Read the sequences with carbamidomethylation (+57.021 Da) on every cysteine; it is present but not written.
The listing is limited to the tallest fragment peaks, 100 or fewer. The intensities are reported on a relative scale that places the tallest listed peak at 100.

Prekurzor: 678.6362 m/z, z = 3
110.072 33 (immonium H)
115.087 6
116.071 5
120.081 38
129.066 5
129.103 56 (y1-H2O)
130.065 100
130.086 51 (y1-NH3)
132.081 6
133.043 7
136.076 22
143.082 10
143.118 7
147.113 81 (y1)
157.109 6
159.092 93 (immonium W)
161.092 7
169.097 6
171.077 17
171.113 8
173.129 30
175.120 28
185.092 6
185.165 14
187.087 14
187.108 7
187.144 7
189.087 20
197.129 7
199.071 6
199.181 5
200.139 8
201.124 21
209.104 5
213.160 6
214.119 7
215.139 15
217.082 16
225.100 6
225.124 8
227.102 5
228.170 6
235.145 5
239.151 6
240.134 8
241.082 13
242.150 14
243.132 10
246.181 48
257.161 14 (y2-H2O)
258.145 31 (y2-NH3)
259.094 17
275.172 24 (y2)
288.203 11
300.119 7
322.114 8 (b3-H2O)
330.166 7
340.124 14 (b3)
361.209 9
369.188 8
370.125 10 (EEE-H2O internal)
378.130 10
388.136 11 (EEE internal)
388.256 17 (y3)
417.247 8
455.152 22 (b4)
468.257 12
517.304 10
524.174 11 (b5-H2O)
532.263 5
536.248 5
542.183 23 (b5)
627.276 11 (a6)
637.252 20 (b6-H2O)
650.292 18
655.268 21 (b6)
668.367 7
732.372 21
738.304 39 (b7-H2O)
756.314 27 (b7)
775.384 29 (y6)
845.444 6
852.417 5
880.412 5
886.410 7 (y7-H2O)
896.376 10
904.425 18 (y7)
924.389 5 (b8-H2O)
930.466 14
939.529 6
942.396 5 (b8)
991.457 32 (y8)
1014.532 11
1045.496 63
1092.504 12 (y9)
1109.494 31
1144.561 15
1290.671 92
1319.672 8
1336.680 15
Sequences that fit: {"DSHDSLTWTSEEEEIQK": "99%"}
Monoisotopic mass: 2032.8862 Da | Error: +0.3 ppm | Intensity explained: 41% | Bond coverage: 12 of 16 | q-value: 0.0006 | Precursor neutral mass: 2032.887 Da

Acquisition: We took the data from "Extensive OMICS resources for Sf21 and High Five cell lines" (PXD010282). Species listed for the study: Spodoptera frugiperda and Trichoplusia ni. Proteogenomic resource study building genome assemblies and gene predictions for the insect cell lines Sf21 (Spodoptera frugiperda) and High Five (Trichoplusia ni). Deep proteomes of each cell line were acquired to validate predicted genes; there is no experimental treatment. The sample: strain: Sf21; material: cells; extract: tryptic peptides, high pH reversed-phase prefractionated; method: MaxQuant Andromeda peak list, HCD FTMS. Digestion was done with trypsin. These are deconvoluted peaks, so an ion of higher charge, the precursor included, can appear at its 1+ m/z.